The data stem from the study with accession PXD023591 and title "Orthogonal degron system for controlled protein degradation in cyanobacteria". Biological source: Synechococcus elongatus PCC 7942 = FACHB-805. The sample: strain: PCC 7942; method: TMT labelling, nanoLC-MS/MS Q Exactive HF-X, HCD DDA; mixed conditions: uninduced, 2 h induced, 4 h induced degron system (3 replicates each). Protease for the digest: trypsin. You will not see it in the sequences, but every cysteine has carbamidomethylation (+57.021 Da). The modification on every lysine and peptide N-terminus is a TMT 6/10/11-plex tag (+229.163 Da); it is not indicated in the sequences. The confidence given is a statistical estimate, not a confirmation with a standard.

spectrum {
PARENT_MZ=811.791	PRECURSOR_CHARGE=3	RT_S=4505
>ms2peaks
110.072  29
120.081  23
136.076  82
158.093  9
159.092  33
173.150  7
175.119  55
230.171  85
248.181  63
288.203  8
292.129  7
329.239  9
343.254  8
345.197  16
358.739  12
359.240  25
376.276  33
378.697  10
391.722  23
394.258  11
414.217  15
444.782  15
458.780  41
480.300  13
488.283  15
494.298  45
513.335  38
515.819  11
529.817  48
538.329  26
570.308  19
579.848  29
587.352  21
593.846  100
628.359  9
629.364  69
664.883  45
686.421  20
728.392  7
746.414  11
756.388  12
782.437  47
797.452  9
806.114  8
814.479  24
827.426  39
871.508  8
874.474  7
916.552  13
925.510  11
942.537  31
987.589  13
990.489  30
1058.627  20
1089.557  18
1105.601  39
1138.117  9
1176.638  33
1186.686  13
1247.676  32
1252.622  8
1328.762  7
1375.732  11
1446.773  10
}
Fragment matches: 175.119 (y1), 288.203 (y2), 359.240 (y3), 488.283 (y4), 587.352 (y5), 686.421 (y6), 814.479 (y7), 942.537 (y8), 1105.601 (y9), 1176.638 (y10), 1247.676 (y11), 1375.732 (y12), 1446.773 (y13), 358.739 (b2++), 394.258 (b3++), 916.552 (b4), 458.780 (b4++), 987.589 (b5), 494.298 (b5++), 1058.627 (b6), 529.817 (b6++), 1186.686 (b7), 593.846 (b7++), 629.364 (b8++), 1328.762 (b9), 664.883 (b9++), 746.414 (b10++), 874.474 (b12++), 158.093 (y1-NH3), 797.452 (y7-NH3), 925.510 (y8-NH3), 806.114 (prec-NH3+++), 292.129 (internal-YQ), 136.076 (imm(Y)), 230.171 (intact tag)
Likeliest peptide: KEAEAAQAAYQQVVEALR
P(correct): 99%
PTMs: only the fixed ones
Chemical formula: C101[13C]8H179N27[15N]2O33
Monoisotopic mass: 2432.3429 Da
Matched intensity: 62%
Bond coverage: 16 of 17
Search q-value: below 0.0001
Probable co-eluting peptide: DPQWAYVYWDVPGDHK, charge 3, m/z 812.08; its peaks: 376.276 (y1), 513.335 (y2), 570.308 (b3), 628.359 (y3), 756.388 (b4), 782.437 (y5), 827.426 (b5), 990.489 (b6), 1089.557 (b7), 1252.622 (b8)